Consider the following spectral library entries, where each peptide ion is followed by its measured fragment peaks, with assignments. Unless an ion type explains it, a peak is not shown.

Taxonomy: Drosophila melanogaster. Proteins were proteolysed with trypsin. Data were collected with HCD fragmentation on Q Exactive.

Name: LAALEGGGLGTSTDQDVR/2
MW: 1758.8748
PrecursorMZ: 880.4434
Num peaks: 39
101.071 3 imm. Q
143.081 4 AA internal
157.133 30 a2
175.119 19 y1
185.128 80 b2
215.139 5 LE-CO internal
228.134 6 GGL internal
243.133 14 LE internal
244.092 3 DQ internal
256.165 100 b3
274.187 80 y2
285.154 3 GGGL internal
296.159 4 ALE-H2O internal
300.155 3 LEG internal
314.170 12 ALE internal
341.254 15 a4
369.249 9 b4
371.195 3 ALEG internal
385.207 16 AALE internal
389.216 4 y3
470.295 4 a5
498.293 4 b5
517.272 29 y4
632.298 7 y5
651.348 4 b8-H2O
669.358 6 b8
733.346 8 y6
820.378 21 y7
921.425 16 y8
960.439 6 y9-H2O
978.446 68 y9
1091.531 13 y10
1148.551 20 y11
1205.574 21 y12
1244.583 5 y13-H2O
1262.595 72 y13
1373.626 10 y14-H2O
1391.638 37 y14
1504.714 5 y15
Conf.: 99%

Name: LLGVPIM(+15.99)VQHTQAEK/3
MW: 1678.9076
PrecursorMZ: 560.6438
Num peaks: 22
101.071 26 imm. Q
102.055 15 imm. E
110.071 77 imm. H
129.102 81 y1-H2O
130.086 21 y1-NH3
147.113 42 y1
199.180 100 a2
227.175 46 b2
284.196 39 b3
358.178 29 PIM(+15.99) internal
457.243 11 y4-H2O
512.263 12 y9-CH4SO++
544.265 12 y9++
576.299 16 y5
600.804 11 y10++
617.331 42 y11-CH4SO++
649.331 54 y11++
713.356 18 y6
841.419 14 y7
940.479 16 y8
1023.526 14 y9-CH4SO
1087.514 14 y9
Conf.: 99%

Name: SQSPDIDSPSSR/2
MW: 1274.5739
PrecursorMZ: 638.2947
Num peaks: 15
157.097 11 SP-CO internal
185.092 11 SP internal
199.072 14 b2-NH3
213.087 22 PD internal
216.098 100 b2
300.119 11 SPD internal
303.130 37 b3
446.236 16 y4
487.232 17 y9++
533.270 84 y5
648.295 37 y6
761.380 37 y7
876.403 45 y8
973.460 88 y9
1060.483 53 y10
Conf.: 99%